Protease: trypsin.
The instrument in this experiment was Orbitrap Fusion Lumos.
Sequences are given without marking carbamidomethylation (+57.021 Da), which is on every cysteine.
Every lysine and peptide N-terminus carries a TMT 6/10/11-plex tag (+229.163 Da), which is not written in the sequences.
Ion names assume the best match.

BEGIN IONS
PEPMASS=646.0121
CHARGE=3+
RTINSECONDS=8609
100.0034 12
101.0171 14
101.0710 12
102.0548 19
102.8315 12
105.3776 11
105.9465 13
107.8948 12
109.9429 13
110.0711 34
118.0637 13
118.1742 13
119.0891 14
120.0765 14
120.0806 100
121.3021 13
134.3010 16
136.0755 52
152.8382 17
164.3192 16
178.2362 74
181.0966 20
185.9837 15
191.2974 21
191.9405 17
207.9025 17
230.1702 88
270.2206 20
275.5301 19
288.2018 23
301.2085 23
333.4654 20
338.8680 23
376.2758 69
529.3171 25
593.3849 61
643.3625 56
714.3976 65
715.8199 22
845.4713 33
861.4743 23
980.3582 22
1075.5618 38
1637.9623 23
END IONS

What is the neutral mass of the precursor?
1935.014 Da, calculated as (m/z − 1.00728) × 3.

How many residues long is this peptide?
15 residues long.

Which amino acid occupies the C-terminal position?
R, arginine.

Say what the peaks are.
288.2018 -> y2 | 845.4713 -> y7 | 1075.5618 -> y9 | 301.2085 -> b1 | 529.3171 -> b3 | 643.3625 -> b4 | 714.3976 -> b5 | 861.4743 -> b6 | 102.0548 -> immonium E | 120.0806 -> immonium F | 230.1702 -> tag ion

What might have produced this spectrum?
1. AEVNAFTESIEVELR | almost certain, 99%

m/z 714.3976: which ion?
Peak at m/z 714.3976, assigned b5: the first 5 residues (AEVNA), charge 1+.

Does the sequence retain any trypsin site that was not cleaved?
Missed cleavages: none.

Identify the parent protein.
Periplakin (PPL, A0ABI7WEE3), residues 1379 to 1393.

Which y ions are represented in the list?
y2, y7 and y9.